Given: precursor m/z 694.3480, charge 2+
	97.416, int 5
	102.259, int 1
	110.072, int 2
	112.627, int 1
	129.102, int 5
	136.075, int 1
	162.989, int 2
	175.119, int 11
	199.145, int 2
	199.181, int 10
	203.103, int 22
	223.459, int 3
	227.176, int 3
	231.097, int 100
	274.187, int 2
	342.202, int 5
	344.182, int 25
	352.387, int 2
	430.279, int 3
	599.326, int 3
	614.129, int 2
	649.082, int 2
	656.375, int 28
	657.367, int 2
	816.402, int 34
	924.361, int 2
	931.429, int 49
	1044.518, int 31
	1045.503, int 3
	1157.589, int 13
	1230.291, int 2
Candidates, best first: {"TEILDC(cam)PEGVVR": "confident, 99%"}
Modified residues: carbamidomethylation on C6 | Formula: C58H98N16O21S | Theoretical neutral mass: 1386.6813 Da | Matched intensity: 90% | Backbone bonds with an ion: 8 of 11 | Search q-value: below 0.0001 | Protein's organism: Nitrososphaera viennensis | Measured neutral mass: 1386.681 Da | Order not shown by the fragments: T1-E2, P7-E8, G9-V10
Fragment matches:
  175.119 y1 +R
  274.187 y2 +V
  430.279 y4 +GV
  656.375 y6 +PE
  816.402 y7 +C(cam)
  931.429 y8 +D
  1044.518 y9 +L
  1157.589 y10 +I
  231.097 b2 +TE
  344.182 b3 +I
  203.103 a2
  199.145 internal-VV
  199.181 internal-IL-CO
  227.176 internal-IL
  342.202 internal-ILD

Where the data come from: The sample analysed here came from Nitrososphaera viennensis EN76. Conditions of this sample: strain: EN76; material: cells; treatment: copper limitation (TETA chelator); time: 13 days; extract: TRIzol protein extract. The sample was digested using trypsin. Recorded on Q Exactive Plus. Charge deconvolution was applied to those fragments whose charge was readable.